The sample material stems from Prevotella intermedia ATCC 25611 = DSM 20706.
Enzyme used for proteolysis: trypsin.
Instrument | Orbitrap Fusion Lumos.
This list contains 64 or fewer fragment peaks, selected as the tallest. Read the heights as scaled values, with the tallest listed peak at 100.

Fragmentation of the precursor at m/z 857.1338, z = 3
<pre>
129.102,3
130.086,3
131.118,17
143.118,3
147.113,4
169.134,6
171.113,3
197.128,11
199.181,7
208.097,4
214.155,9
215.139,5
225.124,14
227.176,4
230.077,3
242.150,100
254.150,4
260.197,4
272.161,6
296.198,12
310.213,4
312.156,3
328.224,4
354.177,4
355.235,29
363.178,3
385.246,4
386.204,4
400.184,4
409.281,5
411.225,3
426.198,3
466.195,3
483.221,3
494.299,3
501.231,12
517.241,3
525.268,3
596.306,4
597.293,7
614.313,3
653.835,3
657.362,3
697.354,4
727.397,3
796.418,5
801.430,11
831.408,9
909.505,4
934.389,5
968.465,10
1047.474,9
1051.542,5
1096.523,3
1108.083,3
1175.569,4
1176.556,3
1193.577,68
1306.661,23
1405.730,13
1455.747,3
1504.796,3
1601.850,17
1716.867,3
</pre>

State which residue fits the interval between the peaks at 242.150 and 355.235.
For a gap of 113.085, the match is leucine or isoleucine (L/I), with residue mass 113.084.

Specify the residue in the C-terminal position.
K (lysine).

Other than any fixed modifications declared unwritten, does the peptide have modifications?
Yes. Present: propionamide on C17.

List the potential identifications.
1. LQIITGLNDPVVLPQHC(pam)YSFLK [strong]

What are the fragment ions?
y1 = 147.113, y2 = 260.197, y4 = 494.299, y5 = 657.362, y6 = 831.408, y7 = 968.465, y8 = 1096.523, y9 = 1193.577, y9²⁺ = 597.293, y10 = 1306.661, y10²⁺ = 653.835, y11 = 1405.730, y12 = 1504.796, y13 = 1601.850, y13²⁺ = 801.430, y14 = 1716.867, y18²⁺ = 1051.542, y19²⁺ = 1108.083, b2 = 242.150, b3 = 355.235, y1-H2O = 129.102, y1-NH3 = 130.086, y9-H2O = 1175.569, y9-NH3 = 1176.556, b2-NH3 = 225.124, a2 = 214.155, int GL-CO = 143.118, int PV-CO = 169.134, int GL = 171.113, int PV = 197.128, int II-CO = 199.181, int IT = 215.139, int II = 227.176, int ND = 230.077, int ITG-H2O = 254.150, int ITG = 272.161, int PVV = 296.198, int VLP = 310.213, int DPV = 312.156, int IIT = 328.224, int PQH = 363.178, int IITG = 385.246, int TGLN = 386.204, int GLND = 400.184, int PVVL = 409.281, int DPVV = 411.225, int NDPV = 426.198

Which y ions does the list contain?
y1, y2, y4, y5, y6, y7, y8, y9, y10, y11, y12, y13, y14, y18 and y19.

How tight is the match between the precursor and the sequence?
Error in ppm: +0.8 (calculated m/z 857.1331).

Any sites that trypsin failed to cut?
There are none.